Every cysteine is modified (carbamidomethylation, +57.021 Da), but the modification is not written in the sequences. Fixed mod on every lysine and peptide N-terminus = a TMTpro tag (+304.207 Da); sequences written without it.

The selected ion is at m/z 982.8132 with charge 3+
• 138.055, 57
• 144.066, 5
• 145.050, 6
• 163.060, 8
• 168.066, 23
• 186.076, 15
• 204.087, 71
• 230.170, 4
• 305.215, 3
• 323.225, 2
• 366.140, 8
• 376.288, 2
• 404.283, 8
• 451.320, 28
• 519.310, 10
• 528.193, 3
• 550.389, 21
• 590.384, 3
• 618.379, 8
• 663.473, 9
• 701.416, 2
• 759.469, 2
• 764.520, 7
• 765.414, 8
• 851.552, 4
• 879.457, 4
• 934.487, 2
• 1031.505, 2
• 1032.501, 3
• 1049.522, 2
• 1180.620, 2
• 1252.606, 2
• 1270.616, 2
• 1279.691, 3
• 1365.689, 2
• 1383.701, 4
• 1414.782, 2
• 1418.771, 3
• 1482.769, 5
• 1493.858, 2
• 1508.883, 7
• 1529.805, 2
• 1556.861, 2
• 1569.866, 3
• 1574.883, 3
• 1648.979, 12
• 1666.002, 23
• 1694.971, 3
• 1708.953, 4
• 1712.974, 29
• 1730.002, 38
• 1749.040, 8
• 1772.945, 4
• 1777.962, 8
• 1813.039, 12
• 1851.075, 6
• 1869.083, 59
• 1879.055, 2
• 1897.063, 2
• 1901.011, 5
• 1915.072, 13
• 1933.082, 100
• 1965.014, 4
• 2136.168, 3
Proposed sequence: VDVM[+15.9949]N[+1216.4229]STLVK (strong, 90%)
Chemical formula: C109[13C]14H210N16[15N]4O58S
Monoisotopic mass: 2945.4170 Da
Precursor mass error: +0.3 ppm
Bonds covered: 9 of 9
From protein: Neural cell adhesion molecule L1-like protein (Chl1, M0RC17)
Neutral mass: 2945.418 Da
Peak labels:
- 451.320: y1+
- 550.389: y2+
- 663.473: y3+
- 764.520: y4+
- 851.552: y5+
- 404.283: b1+
- 519.310: b2+
- 618.379: b3+
- 765.414: b4+
- 879.457: b5+
- 1180.620: b8+
- 1279.691: b9+
- 701.416: b4-CH4SO+
- 1049.522: b7-H2O+
- 376.288: a1+
- 590.384: a3+
- 138.055: HexNAc fragment oxonium
- 144.066: HexNAc fragment oxonium
- 168.066: HexNAc-2H2O oxonium
- 186.076: HexNAc-H2O oxonium
- 204.087: HexNAc oxonium
- 366.140: HexHexNAc oxonium
- 528.193: Hex2HexNAc oxonium
- 1730.002: Y0+
- 1933.082: Y1+
- 2136.168: Y2+
- 305.215: cleaved tag

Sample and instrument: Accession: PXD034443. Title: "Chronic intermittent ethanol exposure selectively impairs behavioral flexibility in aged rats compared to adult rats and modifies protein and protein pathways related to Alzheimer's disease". Sample: Rattus norvegicus. Recorded for this sample: material: hippocampus; time: young adult (8 weeks old at start); tmt mix: ethanol gavage and water gavage rats; fraction: 2. Proteins were proteolysed with trypsin. MS instrument: Q Exactive HF.